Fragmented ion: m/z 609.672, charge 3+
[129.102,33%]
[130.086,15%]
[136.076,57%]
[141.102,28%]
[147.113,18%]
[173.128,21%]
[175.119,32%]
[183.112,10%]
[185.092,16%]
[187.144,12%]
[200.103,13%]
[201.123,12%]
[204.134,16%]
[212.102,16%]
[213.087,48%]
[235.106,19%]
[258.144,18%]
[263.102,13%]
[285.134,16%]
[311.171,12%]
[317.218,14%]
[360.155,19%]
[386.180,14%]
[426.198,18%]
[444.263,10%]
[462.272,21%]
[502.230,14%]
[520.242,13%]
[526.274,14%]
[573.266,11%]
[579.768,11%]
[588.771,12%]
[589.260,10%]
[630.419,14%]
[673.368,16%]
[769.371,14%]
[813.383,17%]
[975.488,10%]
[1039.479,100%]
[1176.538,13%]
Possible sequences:
1. (+57.02)-KLYPNVDFYSGIILK (less likely)
Peak annotations:
y1-18 129.102
y1-17 130.086
immonium Y 136.076
b2-18^2 141.102
y1 147.113
y3^2 187.144
int(SGI) 258.144
int(PNV) 311.171
int(PNVD) 426.198
b3-18 444.263
b3 462.272
int(PNVDF) 573.266
y6 630.419
b5 673.368

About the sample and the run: Organism: Escherichia coli. Protein cleavage by trypsin. How were the spectra acquired? On Q Exactive, using HCD.